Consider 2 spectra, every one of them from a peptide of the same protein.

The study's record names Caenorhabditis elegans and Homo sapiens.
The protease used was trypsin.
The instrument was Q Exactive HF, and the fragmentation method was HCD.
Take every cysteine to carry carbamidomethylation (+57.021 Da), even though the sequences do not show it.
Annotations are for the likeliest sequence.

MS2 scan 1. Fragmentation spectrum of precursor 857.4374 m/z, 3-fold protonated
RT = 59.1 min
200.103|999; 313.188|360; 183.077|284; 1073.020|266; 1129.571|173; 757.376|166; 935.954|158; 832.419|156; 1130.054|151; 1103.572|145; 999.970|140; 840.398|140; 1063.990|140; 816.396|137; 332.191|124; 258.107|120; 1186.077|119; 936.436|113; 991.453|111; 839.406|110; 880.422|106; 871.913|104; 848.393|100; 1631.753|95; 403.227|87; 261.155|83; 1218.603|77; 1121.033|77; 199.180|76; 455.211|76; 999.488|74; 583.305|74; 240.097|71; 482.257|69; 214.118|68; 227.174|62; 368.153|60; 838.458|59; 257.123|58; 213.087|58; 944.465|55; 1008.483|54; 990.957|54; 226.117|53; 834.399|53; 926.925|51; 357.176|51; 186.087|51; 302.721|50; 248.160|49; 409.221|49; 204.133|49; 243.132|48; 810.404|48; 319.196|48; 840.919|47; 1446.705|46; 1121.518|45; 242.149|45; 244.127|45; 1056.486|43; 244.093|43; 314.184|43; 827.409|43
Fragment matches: 248.160 (y2), 319.196 (y3), 482.257 (y4), 583.305 (y5), 1218.603 (y10), 816.396 (y14++), 944.465 (y16++), 1008.483 (y17++), 1073.020 (y18++), 1129.571 (y19++), 200.103 (b2), 313.188 (b3), 871.913 (y15-NH3++), 999.488 (y17-H2O++), 999.970 (y17-NH3++), 1121.033 (y19-NH3++), 183.077 (b2-NH3), 935.954 (b16-H2O++), 936.436 (b16-NH3++), 186.087 (internal QG), 199.180 (internal II-CO), 227.174 (internal II), 240.097 (internal EQ-H2O), 242.149 (internal QI), 243.132 (internal IE), 244.093 (internal DQ), 257.123 (internal QQ), 258.107 (internal EQ), 357.176 (internal QEV)
Putative peptide: AQIIEQQQGQEVDQHRVTYATK
Confidence: 0.99
Other candidates: none in contention

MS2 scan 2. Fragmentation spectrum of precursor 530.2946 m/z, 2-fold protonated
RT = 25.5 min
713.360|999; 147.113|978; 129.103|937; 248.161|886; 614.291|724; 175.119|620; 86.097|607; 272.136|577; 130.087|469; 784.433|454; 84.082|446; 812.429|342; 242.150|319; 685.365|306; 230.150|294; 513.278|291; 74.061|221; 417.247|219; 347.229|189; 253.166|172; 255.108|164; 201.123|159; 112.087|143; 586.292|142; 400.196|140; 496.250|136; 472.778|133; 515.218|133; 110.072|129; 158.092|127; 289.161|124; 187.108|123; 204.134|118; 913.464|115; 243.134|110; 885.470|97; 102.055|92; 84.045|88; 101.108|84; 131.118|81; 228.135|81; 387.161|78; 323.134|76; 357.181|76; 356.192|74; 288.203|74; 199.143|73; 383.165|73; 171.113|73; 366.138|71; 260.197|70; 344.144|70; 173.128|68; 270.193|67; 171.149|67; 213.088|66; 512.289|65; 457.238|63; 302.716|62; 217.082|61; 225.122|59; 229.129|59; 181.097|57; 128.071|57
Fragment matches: 147.113 (y1), 248.161 (y2), 347.229 (y3), 472.778 (y9++), 272.136 (b2), 387.161 (b3), 515.218 (b5), 614.291 (b6), 713.360 (b7), 357.181 (b7++), 812.429 (b8), 913.464 (b9), 457.238 (b9++), 129.103 (y1-H2O), 130.087 (y1-NH3), 230.150 (y2-H2O), 255.108 (b2-NH3), 586.292 (a6), 685.365 (a7), 784.433 (a8), 171.149 (internal VV-CO), 173.128 (internal VT-CO), 199.143 (internal VV), 201.123 (internal VT), 228.135 (internal AGV), 400.196 (internal RDAG), 74.061 (immonium T), 84.082 (immonium K-NH3), 101.108 (immonium K), 112.087 (immonium R-NH3)
Putative peptide: DRDAGVVVTK
Confidence: 0.99
Other candidates: none in contention

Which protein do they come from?
TAil-Anchored Protein (taap-1, Q21525, Caenorhabditis elegans).

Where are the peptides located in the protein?
AQIIEQQQGQEVDQHRVTYATK (40-61), DRDAGVVVTK (151-160).

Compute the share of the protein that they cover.
Coverage: 32 of 161 residues, 20%.